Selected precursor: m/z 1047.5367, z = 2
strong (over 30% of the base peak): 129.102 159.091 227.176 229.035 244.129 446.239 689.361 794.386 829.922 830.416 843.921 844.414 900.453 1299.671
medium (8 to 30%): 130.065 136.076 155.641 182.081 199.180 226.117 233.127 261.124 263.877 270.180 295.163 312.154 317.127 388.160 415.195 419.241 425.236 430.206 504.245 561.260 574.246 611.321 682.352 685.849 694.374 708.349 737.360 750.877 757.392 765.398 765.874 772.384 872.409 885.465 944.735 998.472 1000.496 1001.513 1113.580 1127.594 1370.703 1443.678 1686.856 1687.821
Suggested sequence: KDPYGKPVDIWAC[Carbamidomethyl]GVILY [50%]; alternatively KDPYGKPVDLWAC[Carbamidomethyl]GVILY [50%]
The sequence fits with Ile and with Leu.
Neutral mass: 2093.059 Da
Fragment ions, taking the likeliest candidate: 182.081 is y1 | 295.163 is y2 | 244.129 is b2 | 504.245 is b4 | 561.260 is b5 | 689.361 is b6 | 885.465 is b8 | 1000.496 is b9 | 1113.580 is b10 | 1299.671 is b11 | 1370.703 is b12 | 685.849 is b12^2 | 765.874 is b13^2 | 794.386 is b14^2 | 1686.856 is b15 | 843.921 is b15^2 | 900.453 is b16^2 | 226.117 is b2-H2O | 199.180 is int(IL-CO) | 227.176 is int(IL) | 233.127 is int(PY-CO) | 261.124 is int(PY) | 270.180 is int(GVI) | 312.154 is int(PVD) | 317.127 is int(C[Carbamidomethyl]GV) | 415.195 is int(DIW) | 425.236 is int(PVDI) | 446.239 is int(PYGK) | 611.321 is int(PVDIW) | 682.352 is int(PVDIWA) | 136.076 is immonium Y | 159.091 is immonium W

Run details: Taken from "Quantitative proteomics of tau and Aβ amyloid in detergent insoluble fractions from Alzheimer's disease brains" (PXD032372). The specimen is from Homo sapiens. Experimental condition: material: frontal cortex; clinical group: Alzheimer's disease. Digested with trypsin. Spectra were recorded on Orbitrap Eclipse using HCD fragmentation.